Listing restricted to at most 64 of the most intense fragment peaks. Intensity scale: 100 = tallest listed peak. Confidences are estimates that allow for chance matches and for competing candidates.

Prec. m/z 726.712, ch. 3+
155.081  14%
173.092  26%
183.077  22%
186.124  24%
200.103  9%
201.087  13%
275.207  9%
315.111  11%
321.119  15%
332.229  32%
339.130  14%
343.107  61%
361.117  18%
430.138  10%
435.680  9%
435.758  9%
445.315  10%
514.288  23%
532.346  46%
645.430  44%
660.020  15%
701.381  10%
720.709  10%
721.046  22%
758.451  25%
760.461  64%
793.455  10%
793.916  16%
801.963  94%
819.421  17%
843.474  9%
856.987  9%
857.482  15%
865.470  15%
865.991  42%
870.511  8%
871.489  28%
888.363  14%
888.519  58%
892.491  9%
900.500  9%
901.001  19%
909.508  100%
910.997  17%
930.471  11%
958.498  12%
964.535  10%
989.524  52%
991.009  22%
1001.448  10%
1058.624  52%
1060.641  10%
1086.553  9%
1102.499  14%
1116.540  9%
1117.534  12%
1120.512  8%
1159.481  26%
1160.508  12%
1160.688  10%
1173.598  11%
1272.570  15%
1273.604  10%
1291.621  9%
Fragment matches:
m/z 173.092: a2
m/z 183.077: b2-H2O
m/z 186.124: internal GK
m/z 201.087: b2
m/z 275.207: y2
m/z 332.229: y3
m/z 343.107: b3-H2O
m/z 361.117: b3
m/z 430.138: b4-H2O
m/z 435.758: y8-H2O++
m/z 445.315: y4
m/z 532.346: y5
m/z 645.430: y6
m/z 660.020: y18+++
m/z 720.709: parent-H2O+++
m/z 721.046: parent-NH3+++
m/z 758.451: y14++
m/z 760.461: y7
m/z 793.455: y15-NH3++
m/z 801.963: y15++
m/z 856.987: y16-H2O++
m/z 857.482: y16-NH3++
m/z 865.991: y16++
m/z 870.511: y8-H2O
m/z 871.489: y8-NH3
m/z 888.363: b8-H2O
m/z 888.519: y8
m/z 900.500: y17-H2O++
m/z 901.001: y17-NH3++
m/z 909.508: y17++
m/z 989.524: y18++
m/z 1001.448: b9-H2O
m/z 1058.624: y10
m/z 1102.499: b10-H2O
m/z 1120.512: b10
m/z 1160.508: b11-NH3
Rank 1: EAC[+57.0215]SQSSRLTGLQDISIGKK (99%)
Modified residues: carbamidomethylation on C3 | From protein: Zinc finger protein 445 (ZNF445, P59923) | Location: 957-976 | Taxon: Homo sapiens | Order not shown by the fragments: E1-A2, S7-T10, G11-L12

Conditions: The sample was prepared from Homo sapiens. Recorded for this sample: strain: U2OS; treatment: hydroxyurea; time: 24 h; extract: His10-SUMO-2 conjugate purification (denaturing). The peptides come from proteins digested with trypsin. The fragments were produced by HCD.